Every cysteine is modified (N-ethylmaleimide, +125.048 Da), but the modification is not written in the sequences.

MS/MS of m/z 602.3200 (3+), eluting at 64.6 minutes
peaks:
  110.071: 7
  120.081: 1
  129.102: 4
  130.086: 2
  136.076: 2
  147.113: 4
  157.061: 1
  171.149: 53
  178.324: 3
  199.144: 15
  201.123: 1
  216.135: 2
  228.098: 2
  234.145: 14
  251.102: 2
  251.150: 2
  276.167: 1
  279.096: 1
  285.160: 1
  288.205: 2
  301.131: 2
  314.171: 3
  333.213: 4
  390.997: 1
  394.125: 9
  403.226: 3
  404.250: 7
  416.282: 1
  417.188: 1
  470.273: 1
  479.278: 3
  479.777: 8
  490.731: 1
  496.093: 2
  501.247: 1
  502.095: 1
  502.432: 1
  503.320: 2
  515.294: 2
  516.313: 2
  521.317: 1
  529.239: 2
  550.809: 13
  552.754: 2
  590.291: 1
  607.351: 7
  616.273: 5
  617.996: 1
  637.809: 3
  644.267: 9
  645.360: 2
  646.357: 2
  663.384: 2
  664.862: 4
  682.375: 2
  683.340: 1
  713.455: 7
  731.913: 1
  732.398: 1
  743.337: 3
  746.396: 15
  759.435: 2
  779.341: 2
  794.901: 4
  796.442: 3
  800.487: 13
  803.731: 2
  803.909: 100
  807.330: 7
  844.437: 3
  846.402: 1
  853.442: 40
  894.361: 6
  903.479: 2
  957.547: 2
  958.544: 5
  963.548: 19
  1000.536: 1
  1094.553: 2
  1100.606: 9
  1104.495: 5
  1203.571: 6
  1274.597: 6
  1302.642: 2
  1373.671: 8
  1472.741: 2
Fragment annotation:
y1	147.113
y2	234.145
y3	333.213
y4	404.250
y5	503.320
y7	713.455
y8	800.487
y9	963.548
y10	1100.606
y10 2+	550.809
y11 2+	607.351
y12 2+	664.862
y13 2+	746.396
y14 2+	803.909
y15 2+	853.442
b2	199.144
b3	314.171
b11	1302.642
b13	1472.741
y1-H2O	129.102
y1-NH3	130.086
y2-H2O	216.135
y14-H2O 2+	794.901
y15-H2O 2+	844.437
a2	171.149
int YS	251.102
int LH	251.150
int DY	279.096
int HY	301.131
int DYD	394.125
int LHYS	501.247
int YDLH	529.239
immonium H	110.071
immonium Y	136.076
First choice: VVDYDLHYSPLVAVSK
ID confidence: 0.99
Also possible: -
Modifications: none
Monoisotopic mass: 1803.9407 Da
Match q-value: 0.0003
Order taken from the database: P10-L11

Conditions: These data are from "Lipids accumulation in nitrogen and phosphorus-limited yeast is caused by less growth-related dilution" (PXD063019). The study's record names Yarrowia lipolytica and Rhodotorula toruloides. Sample details: strain: IFO0880; material: cells; method: label-free data-dependent acquisition, Orbitrap Fusion Lumos. For digestion, trypsin was used. Acquired with HCD fragmentation.